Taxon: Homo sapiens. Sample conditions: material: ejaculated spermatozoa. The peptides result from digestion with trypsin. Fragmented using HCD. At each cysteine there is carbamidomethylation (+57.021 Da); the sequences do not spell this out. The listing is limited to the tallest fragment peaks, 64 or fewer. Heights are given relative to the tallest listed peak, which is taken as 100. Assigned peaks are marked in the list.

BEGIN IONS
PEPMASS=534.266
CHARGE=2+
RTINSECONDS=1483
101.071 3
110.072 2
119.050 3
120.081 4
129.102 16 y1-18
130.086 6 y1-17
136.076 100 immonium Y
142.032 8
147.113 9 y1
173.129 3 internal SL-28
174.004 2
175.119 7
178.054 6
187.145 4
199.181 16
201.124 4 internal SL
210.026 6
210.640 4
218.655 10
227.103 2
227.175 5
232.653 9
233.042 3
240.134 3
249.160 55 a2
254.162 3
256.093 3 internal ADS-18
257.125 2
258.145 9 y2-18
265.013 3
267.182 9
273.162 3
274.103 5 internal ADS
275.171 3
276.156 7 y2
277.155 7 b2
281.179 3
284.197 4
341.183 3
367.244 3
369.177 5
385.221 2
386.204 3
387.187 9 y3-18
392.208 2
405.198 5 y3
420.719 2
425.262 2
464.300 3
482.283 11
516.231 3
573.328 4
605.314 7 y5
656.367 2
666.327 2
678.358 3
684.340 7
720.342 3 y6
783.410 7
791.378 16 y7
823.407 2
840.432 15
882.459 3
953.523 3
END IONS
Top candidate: YIADSLEEK (almost certain)
PTMs: none; Molecular formula: C47H74N10O18; Calculated mass: 1066.5183 Da; Bonds covered: 6 of 8